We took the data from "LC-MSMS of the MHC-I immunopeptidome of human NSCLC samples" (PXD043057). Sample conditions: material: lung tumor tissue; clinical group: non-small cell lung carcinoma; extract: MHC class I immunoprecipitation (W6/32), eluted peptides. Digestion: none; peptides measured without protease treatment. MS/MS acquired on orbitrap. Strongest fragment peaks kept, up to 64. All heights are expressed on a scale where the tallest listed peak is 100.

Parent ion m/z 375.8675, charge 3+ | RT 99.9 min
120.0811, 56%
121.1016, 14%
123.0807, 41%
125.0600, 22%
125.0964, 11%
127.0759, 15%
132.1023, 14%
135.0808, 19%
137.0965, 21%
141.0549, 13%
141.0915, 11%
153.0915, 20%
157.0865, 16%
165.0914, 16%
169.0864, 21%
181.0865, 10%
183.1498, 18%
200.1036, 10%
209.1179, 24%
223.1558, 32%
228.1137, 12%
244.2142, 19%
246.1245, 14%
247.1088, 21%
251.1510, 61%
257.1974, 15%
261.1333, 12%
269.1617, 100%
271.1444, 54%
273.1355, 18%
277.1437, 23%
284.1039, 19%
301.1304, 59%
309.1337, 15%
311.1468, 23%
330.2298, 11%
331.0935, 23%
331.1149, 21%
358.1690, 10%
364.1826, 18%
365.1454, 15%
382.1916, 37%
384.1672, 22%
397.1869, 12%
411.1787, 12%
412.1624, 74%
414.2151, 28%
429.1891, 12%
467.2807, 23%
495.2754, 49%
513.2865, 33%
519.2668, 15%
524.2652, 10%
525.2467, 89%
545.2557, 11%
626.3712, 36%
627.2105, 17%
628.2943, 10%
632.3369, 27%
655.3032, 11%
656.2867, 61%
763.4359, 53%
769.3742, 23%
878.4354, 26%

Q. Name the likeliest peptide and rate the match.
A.
#1 AQYHLMLHI	secure, 99%

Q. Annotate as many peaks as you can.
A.
132.1023	y1+
200.1036	b2+
251.1510	y2-H2O+
269.1617	y2+
495.2754	y4-H2O+
513.2865	y4+
519.2668	y8-NH3++
626.3712	y5+
763.4359	y6+

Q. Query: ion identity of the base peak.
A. The peak at m/z 269.1617 comes from y2+, that is, the last 2 residues (HI), charge 1+.

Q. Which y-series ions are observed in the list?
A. y1, y2, y4, y5 and y6.

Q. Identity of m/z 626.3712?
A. The peak at m/z 626.3712 is assigned to y5+, which represents the last 5 residues (LMLHI), charge 1+.